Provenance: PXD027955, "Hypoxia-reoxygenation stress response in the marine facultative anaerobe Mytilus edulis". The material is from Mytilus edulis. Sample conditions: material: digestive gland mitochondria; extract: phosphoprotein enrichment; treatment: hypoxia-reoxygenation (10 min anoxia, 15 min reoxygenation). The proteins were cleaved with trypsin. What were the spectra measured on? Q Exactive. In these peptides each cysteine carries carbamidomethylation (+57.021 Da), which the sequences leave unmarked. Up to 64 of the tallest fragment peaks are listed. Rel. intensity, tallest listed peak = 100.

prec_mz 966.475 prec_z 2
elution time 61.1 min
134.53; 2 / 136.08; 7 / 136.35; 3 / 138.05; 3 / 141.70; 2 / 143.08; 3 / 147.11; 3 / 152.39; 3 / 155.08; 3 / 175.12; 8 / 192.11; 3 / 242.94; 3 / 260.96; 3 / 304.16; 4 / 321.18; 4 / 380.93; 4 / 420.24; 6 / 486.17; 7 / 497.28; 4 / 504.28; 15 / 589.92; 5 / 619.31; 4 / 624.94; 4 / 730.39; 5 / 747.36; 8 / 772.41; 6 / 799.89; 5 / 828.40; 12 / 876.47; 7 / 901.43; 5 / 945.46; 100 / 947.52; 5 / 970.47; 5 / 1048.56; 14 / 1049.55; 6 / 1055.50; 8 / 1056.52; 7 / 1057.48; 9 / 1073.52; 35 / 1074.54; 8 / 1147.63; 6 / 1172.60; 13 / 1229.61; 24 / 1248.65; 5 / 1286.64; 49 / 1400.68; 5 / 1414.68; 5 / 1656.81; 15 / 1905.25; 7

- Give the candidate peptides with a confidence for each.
  * YLGPSQGGVQPTGADTVER (firm)

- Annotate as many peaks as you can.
  136.08 = imm(Y); 155.08 = GP internal; 175.12 = y1; 304.16 = y2; 504.28 = y4; 619.31 = y5; 747.36 = y7; 799.89 = y16++; 828.40 = y17++; 945.46 = y9; 970.47 = b10-NH3; 1055.50 = y10-H2O; 1073.52 = y10; 1172.60 = y11; 1229.61 = y12; 1286.64 = y13; 1414.68 = y14

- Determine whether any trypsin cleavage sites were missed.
  No, none.

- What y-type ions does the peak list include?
  y1, y2, y4, y5, y7, y9, y10, y11, y12, y13, y14, y16 and y17.